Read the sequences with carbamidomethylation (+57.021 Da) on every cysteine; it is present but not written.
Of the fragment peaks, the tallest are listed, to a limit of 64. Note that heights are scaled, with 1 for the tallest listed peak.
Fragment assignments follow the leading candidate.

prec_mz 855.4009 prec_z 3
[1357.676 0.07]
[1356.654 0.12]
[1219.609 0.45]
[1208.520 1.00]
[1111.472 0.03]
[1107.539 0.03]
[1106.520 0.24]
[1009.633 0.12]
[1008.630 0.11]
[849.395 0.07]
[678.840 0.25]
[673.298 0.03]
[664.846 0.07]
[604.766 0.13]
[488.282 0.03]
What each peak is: {"488.282": "y4", "1111.472": "y9", "1208.520": "y10 +P", "604.766": "y10²⁺", "673.298": "y11²⁺ +H", "1106.520": "b9", "1219.609": "b10 +L", "1356.654": "b11 +H", "678.840": "b11²⁺", "849.395": "prec-H2O³⁺"}
Proposed peptides:
1. VREIGVYCELHPFDMDDEAIR | probable, 90%
Formula: C111H170N30O36S2; Error: -1.0 ppm; Matched intensity: 86%; Protein: GMP synthase [glutamine-hydrolyzing] (guaA, Q88P21); Organism: Pseudomonas putida; Measured neutral mass: 2563.181 Da; Order not shown by the fragments: V1-E9, F13-D17, E18-R21

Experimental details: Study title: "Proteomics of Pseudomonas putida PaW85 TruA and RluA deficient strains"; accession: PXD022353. Organism(s): Pseudomonas putida KT2440. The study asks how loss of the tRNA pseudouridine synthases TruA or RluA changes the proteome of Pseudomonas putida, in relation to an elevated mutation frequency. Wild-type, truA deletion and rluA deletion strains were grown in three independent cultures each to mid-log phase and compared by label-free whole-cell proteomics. Sample conditions: strain: PaW85 (KT2440 isogenic); material: whole cells; genotype: truA deletion; medium: M9 glucose + casamino acids; time: mid-log phase. Cleavage enzyme: trypsin. Measured on LTQ Orbitrap XL.